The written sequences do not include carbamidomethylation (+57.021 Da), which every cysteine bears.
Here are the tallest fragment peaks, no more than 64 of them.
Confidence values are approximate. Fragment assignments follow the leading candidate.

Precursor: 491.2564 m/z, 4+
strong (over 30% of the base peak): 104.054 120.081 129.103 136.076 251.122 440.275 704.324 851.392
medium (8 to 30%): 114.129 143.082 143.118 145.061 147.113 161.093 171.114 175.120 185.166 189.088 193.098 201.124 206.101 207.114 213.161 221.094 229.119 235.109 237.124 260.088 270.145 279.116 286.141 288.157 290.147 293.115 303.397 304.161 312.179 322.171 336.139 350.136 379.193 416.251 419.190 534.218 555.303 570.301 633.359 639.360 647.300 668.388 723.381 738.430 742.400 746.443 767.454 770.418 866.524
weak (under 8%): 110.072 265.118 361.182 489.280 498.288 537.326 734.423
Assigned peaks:
m/z 147.11: y1 +K
m/z 440.28: y3 +HR
m/z 555.30: y4 +D
m/z 668.39: y5 +L
m/z 767.45: y6 +V
m/z 866.52: y7 +V
m/z 498.29: y8(2+) +E
m/z 189.09: b2 +TS
m/z 288.16: b3 +V
m/z 129.10: y1-H2O
m/z 489.28: y8-H2O(2+)
m/z 270.15: b3-H2O
m/z 161.09: a2
m/z 260.09: int SGD
m/z 350.14: int GYE
m/z 110.07: Imm-H
m/z 136.08: Imm-Y
Rank 1: TSVLSGDSGYEVVLDHRK - 0.99
Modifications: none; Calculated monoisotopic mass: 1960.9854 Da; Precursor error: +5.6 ppm; Backbone bonds with an ion: 9 of 17; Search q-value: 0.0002; Organism: Drosophila melanogaster; Observed mass: 1960.996 Da; Stretches of unproven order: T1-S2, L4-Y10, H16-R17

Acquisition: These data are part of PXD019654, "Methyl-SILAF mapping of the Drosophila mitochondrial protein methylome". Taxon: Drosophila melanogaster. Protease: trypsin. MS/MS fragmentation: HCD.